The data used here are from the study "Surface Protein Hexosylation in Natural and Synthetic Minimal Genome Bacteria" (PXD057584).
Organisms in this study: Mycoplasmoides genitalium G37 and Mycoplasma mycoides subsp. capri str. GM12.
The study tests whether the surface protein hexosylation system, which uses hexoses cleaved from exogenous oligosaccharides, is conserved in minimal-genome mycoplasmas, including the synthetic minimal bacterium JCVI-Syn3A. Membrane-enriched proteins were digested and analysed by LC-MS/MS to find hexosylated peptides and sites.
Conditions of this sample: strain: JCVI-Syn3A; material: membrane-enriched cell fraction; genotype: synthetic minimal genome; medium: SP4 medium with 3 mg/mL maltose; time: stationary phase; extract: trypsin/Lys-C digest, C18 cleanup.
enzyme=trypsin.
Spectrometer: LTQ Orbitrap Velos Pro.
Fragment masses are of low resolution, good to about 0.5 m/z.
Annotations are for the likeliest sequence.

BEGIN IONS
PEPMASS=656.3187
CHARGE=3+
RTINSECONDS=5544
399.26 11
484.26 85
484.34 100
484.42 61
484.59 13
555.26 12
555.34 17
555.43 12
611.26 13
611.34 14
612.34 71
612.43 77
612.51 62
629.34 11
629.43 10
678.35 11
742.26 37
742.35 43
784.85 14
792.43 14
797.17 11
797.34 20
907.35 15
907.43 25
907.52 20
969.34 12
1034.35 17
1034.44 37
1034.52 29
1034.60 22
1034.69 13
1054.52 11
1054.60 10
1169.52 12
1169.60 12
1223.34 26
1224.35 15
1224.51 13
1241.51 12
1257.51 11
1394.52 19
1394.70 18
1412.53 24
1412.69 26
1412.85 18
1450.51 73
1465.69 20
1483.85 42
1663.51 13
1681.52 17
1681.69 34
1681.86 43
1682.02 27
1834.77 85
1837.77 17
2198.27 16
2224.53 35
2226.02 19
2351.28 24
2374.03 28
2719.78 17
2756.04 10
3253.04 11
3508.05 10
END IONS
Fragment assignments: 484.34 = y4, 555.34 = y5, 612.43 = y6, 784.85 = y14²⁺, 1681.86 = y15, 399.26 = b3, 629.34 = b5, 792.43 = b6, 907.43 = b7, 1054.52 = b8, 1169.60 = b9, 678.35 = b11²⁺, 1412.69 = b12, 1483.85 = b13, 742.35 = b13²⁺, 611.34 = b5-H2O, 1394.52 = b12-H2O, 1465.69 = b13-H2O
Likeliest peptide: (+57.02)-DLLTEYDFDGEGAPVIR
Est. probability: 70%
Other possibilities: -